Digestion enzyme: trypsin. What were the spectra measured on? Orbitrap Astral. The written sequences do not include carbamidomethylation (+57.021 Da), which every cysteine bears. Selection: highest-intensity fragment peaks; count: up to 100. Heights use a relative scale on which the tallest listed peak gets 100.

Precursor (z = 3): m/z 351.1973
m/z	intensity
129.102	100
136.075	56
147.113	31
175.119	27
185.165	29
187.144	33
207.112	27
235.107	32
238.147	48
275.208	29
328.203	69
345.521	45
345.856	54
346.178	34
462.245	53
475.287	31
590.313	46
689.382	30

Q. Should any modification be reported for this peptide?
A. No modifications to list.

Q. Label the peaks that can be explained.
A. y1-H2O+ = 129.102 | Y immonium = 136.075 | y1+ = 147.113 | internal YA-CO = 207.112 | internal YA = 235.107 | y4++ = 238.147 | y2+ = 275.208 | parent-NH3+++ = 345.521 | parent-NH3+++ isotope = 345.856 | b3-NH3+ = 346.178 | y8++ = 462.245 | y4+ = 475.287 | y5+ = 590.313 | y6+ = 689.382

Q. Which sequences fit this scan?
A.
#1 KYAVDAEKK	99%